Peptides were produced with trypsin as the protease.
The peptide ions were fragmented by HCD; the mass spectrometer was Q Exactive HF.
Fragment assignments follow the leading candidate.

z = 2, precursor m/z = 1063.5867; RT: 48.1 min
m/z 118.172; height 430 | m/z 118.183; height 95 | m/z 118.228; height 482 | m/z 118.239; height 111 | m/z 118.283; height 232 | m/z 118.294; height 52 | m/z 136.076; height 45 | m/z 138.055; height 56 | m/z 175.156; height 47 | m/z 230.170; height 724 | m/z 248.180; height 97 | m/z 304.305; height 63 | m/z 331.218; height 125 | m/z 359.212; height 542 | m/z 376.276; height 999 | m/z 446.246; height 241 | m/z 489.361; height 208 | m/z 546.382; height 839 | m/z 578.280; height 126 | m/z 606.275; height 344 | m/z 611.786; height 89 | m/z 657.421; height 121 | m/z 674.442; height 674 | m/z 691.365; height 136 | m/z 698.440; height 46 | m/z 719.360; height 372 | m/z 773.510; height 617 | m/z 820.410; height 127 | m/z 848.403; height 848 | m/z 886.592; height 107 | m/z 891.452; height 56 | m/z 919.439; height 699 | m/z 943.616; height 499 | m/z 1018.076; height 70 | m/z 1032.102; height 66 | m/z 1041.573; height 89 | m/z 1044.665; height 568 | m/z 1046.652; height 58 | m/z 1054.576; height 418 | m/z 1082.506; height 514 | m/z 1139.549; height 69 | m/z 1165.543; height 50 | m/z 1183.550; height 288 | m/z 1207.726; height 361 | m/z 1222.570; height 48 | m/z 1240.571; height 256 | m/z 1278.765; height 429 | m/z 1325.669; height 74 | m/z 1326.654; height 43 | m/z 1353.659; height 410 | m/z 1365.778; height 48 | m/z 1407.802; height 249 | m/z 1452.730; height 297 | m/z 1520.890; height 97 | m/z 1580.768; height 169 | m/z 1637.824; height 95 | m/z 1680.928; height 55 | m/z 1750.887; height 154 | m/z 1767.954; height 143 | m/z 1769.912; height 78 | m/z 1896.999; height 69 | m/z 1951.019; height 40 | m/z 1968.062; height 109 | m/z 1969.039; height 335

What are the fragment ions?
immonium Y (136.076), intact tag (230.170), a1 (331.218), b1 (359.212), y1 (376.276), b2 (446.246), y2 (489.361), y3 (546.382), a3 (578.280), b3 (606.275), y4-17 (657.421), y4 (674.442), a4 (691.365), b4 (719.360), y5 (773.510), a5 (820.410), b5 (848.403), y6 (886.592), b6 (919.439), y7 (943.616), y8 (1044.665), precursor-18(2+) (1054.576), b7 (1082.506), b8-18 (1165.543), b8 (1183.550), y9 (1207.726), b9-18 (1222.570), b9 (1240.571), y10 (1278.765), a10 (1325.669), b10 (1353.659), y11 (1407.802), b11 (1452.730), y12 (1520.890), y13 (1680.928), b14 (1750.887), y14 (1767.954)

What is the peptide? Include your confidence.
[+229.1629]-ESC[+57.0215]LEAYTGIVQGLK[+229.1629]
Confidence: high, 99%

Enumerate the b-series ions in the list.
b1, b2, b3, b4, b5, b6, b7, b8, b9, b10, b11 and b14.

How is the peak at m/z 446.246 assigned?
The peak at m/z 446.246 comes from b2, that is, the first 2 residues (ES), charge 1+.